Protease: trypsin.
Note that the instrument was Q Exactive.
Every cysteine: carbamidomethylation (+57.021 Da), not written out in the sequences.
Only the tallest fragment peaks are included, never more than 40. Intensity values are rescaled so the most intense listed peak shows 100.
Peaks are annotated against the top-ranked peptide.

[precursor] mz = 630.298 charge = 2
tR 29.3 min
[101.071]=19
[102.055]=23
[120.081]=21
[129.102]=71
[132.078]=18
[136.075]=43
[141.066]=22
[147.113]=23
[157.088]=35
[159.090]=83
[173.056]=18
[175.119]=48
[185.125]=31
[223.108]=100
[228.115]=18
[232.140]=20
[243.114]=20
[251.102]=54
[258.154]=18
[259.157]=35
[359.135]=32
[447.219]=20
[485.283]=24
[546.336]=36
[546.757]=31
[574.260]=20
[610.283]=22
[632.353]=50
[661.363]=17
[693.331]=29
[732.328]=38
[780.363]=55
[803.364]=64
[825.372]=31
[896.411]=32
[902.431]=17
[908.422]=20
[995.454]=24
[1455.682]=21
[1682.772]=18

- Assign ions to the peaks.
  [(223.108, "a2"), (129.102, "y1-H2O"), (251.102, "b2"), (136.075, "immonium Y"), (896.411, "y9"), (825.372, "y8"), (147.113, "y1"), (610.283, "y6"), (447.219, "y5"), (101.071, "immonium Q")]

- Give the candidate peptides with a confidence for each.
  SYLASQYGGDAK
Confidence: confident

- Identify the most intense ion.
  m/z 223.108 is assigned as a2, that is, the first 2 residues (SY), charge 1+, minus CO.

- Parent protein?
  J domain-containing protein (LOC112273673, A0A2K1IVX0, Physcomitrium patens), residues 132 to 143.

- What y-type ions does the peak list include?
  y1, y5, y6, y8 and y9.